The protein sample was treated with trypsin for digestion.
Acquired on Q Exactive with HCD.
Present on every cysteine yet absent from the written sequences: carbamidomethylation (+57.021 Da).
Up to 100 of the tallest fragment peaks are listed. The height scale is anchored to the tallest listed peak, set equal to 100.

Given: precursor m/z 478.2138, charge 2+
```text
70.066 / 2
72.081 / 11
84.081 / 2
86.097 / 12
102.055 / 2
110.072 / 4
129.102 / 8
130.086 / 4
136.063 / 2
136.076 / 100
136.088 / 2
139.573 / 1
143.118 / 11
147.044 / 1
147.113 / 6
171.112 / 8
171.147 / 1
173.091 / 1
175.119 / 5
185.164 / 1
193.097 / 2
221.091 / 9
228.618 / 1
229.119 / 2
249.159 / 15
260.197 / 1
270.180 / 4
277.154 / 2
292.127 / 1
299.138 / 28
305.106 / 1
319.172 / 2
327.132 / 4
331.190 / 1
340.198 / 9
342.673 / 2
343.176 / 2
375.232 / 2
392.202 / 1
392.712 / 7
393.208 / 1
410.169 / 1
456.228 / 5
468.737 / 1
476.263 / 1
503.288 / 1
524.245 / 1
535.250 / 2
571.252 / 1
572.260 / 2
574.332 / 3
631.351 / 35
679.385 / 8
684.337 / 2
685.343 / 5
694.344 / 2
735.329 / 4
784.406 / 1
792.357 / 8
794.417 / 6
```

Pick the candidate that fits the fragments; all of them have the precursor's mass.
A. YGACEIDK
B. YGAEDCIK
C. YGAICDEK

Answer B: YGAEDCIK.

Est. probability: 99%
Ion assignments:
* 84.081 = imm. K-NH3
* 86.097 = imm. L/I
* 102.055 = imm. E
* 129.102 = y1-H2O
* 130.086 = y1-NH3
* 136.076 = imm. Y
* 147.113 = y1
* 193.097 = a2
* 221.091 = b2
* 260.197 = y2
* 292.127 = b3
* 535.250 = y4
* 735.329 = y6
* 792.357 = y7